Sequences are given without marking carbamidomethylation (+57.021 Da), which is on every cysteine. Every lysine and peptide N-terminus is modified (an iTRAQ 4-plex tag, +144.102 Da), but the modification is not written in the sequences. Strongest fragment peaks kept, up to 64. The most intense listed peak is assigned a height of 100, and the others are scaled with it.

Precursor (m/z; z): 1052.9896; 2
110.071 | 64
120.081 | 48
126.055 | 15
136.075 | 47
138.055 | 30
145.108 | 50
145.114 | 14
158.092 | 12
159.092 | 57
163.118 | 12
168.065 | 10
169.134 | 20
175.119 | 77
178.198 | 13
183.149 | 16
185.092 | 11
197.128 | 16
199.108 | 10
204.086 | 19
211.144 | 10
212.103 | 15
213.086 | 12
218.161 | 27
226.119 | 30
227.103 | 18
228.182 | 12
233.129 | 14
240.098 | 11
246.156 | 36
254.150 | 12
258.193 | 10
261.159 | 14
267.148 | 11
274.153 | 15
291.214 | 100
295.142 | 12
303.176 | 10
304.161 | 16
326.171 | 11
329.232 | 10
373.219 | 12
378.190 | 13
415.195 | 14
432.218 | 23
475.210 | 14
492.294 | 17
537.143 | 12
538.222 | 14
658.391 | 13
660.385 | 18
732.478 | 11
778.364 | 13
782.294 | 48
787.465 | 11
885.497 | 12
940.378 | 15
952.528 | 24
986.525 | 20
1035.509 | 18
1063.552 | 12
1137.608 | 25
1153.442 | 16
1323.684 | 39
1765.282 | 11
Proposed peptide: TCCTDWGQFFLIQER (prob. 0.99)
PTMs: only the fixed ones | Formula: C90[13C]3H137N24[15N]O27S2 | Mass error: +0.9 ppm | Intensity explained: 42% | Cleavages seen: 8 of 14 | Observed mass: 2103.965 Da
Annotated peaks:
110.071 | 64 "unknown"
120.081 | 48 "immonium F"
126.055 | 15 "unknown"
136.075 | 47 "unknown"
138.055 | 30 "unknown"
145.108 | 50 "tag ion"
145.114 | 14 "unknown"
158.092 | 12 "y1-17"
159.092 | 57 "immonium W"
163.118 | 12 "unknown"
168.065 | 10 "unknown"
169.134 | 20 "unknown"
175.119 | 77 "y1"
178.198 | 13 "unknown"
183.149 | 16 "unknown"
185.092 | 11 "unknown"
197.128 | 16 "unknown"
199.108 | 10 "unknown"
204.086 | 19 "unknown"
211.144 | 10 "unknown"
212.103 | 15 "unknown"
213.086 | 12 "unknown"
218.161 | 27 "a1"
226.119 | 30 "unknown"
227.103 | 18 "unknown"
228.182 | 12 "unknown"
233.129 | 14 "unknown"
240.098 | 11 "unknown"
246.156 | 36 "b1"
254.150 | 12 "unknown"
258.193 | 10 "unknown"
261.159 | 14 "unknown"
267.148 | 11 "unknown"
274.153 | 15 "unknown"
291.214 | 100 "unknown"
295.142 | 12 "unknown"
303.176 | 10 "unknown"
304.161 | 16 "y2"
326.171 | 11 "unknown"
329.232 | 10 "unknown"
373.219 | 12 "unknown"
378.190 | 13 "a2"
415.195 | 14 "y3-17"
432.218 | 23 "y3"
475.210 | 14 "unknown"
492.294 | 17 "unknown"
537.143 | 12 "internal-CCTD"
538.222 | 14 "a3"
658.391 | 13 "y5"
660.385 | 18 "unknown"
732.478 | 11 "unknown"
778.364 | 13 "unknown"
782.294 | 48 "b5"
787.465 | 11 "unknown"
885.497 | 12 "unknown"
940.378 | 15 "unknown"
952.528 | 24 "y7"
986.525 | 20 "unknown"
1035.509 | 18 "unknown"
1063.552 | 12 "y8-17"
1137.608 | 25 "y9"
1153.442 | 16 "b8"
1323.684 | 39 "y10"
1765.282 | 11 "unknown"

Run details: Species: Mus musculus. Recorded for this sample: material: sperm; itraq mix: Cmtm4 knockout and wild type. Protease for the digest: trypsin. Acquired on Q Exactive.